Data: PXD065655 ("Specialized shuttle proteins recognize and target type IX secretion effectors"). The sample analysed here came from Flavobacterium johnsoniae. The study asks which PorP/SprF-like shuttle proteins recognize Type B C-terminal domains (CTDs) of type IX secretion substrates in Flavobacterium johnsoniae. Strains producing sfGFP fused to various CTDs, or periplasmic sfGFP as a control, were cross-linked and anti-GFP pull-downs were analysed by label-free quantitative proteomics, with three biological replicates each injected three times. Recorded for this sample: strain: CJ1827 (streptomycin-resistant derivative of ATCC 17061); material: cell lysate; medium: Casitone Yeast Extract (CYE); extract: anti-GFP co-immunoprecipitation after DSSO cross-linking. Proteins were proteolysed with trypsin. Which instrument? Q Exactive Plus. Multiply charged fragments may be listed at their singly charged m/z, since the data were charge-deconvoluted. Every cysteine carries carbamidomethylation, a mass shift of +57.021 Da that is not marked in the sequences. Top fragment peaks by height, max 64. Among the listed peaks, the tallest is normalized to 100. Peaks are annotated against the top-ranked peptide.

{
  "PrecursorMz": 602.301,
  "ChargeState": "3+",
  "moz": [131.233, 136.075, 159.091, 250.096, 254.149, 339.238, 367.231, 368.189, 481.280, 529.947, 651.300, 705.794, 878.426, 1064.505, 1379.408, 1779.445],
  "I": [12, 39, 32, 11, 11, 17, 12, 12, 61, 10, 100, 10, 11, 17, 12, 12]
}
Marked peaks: 651.300: y5, 878.426: y7, 1064.505: y8, 254.149: b3, 367.231: b4, 481.280: b5, 339.238: a4, 136.075: Imm-Y, 159.091: Imm-W
Rank 1: (+26)-LGGLNPYWNIPDEYK, probability 0.40